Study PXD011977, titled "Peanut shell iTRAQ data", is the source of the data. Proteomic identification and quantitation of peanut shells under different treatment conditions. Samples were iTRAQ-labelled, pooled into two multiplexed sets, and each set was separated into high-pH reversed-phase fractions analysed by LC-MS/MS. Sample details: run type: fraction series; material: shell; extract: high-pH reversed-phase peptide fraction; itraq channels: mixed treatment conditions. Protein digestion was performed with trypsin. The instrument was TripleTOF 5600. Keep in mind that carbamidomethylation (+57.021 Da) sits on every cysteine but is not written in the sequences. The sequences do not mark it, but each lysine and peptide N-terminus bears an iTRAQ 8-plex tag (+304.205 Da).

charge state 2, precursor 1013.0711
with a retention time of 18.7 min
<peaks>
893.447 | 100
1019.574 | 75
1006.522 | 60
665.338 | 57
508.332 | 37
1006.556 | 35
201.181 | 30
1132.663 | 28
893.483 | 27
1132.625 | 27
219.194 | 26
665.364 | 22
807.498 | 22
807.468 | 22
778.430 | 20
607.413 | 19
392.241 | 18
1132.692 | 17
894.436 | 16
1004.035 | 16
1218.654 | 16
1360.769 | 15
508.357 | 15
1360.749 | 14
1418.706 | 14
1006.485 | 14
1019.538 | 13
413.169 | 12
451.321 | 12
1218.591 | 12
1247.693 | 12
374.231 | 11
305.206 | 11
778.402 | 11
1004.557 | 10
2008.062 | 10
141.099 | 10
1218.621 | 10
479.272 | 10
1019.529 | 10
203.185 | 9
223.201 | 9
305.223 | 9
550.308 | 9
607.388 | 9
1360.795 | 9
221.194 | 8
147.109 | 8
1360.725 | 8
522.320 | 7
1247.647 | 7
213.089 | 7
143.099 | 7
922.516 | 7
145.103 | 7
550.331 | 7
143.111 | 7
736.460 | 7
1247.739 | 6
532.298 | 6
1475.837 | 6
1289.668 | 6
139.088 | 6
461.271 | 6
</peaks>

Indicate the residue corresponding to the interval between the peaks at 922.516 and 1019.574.
Subtraction gives 97.058, which matches the residue mass of proline (P) (97.053).

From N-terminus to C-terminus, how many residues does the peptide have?
14 residues.

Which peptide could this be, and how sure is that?
#1 SSADIDLPDAEVGK - firm

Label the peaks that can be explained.
213.089 -> internal-PD | 392.241 -> b1 | 413.169 -> internal-PDAE | 451.321 -> y1 | 461.271 -> b2-H2O | 479.272 -> b2 | 508.332 -> y2 | 522.320 -> a3 | 532.298 -> b3-H2O | 550.308 -> b3 | 607.413 -> y3 | 665.338 -> b4 | 736.460 -> y4 | 778.430 -> b5 | 807.498 -> y5 | 893.447 -> b6 | 922.516 -> y6 | 1004.035 -> prec-H2O^2+ | 1004.557 -> prec-NH3^2+ | 1006.522 -> b7 | 1019.574 -> y7 | 1132.663 -> y8 | 1218.621 -> b9 | 1247.693 -> y9 | 1289.668 -> b10 | 1360.769 -> y10 | 1418.706 -> b11